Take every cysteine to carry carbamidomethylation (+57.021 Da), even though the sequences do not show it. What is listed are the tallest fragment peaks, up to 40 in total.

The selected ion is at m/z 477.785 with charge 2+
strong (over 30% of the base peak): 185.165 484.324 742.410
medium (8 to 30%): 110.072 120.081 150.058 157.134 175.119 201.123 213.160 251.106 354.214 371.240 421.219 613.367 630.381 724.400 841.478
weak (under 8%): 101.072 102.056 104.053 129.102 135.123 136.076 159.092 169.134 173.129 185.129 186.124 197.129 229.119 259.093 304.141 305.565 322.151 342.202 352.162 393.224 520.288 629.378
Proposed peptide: IVEELPVR, 99%
PTMs: none; Intensity explained: 70%; Backbone bonds with an ion: 6 of 7; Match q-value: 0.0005; Protein: Titin (Ttn, A2ASS6); Taxon: Mus musculus; Termini: one end was not made by the enzyme; Order taken from the database: P6-V7
Peaks accounted for: {"102.056": "Imm-E", "169.134": "internal-PV-CO", "175.119": "y1", "185.165": "a2", "197.129": "internal-PV", "201.123": "internal-VE-CO", "213.160": "b2", "229.119": "internal-VE", "259.093": "internal-EE", "342.202": "b3", "354.214": "y3-NH3", "371.240": "y3", "484.324": "y4", "613.367": "y5", "724.400": "y6-H2O", "742.410": "y6", "841.478": "y7"}

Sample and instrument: The biological source of the sample is Mus musculus. The sample: treatment: pulsed SILAC heavy lysine diet. Peptides were generated by digestion with trypsin. Fragmentation was done with HCD.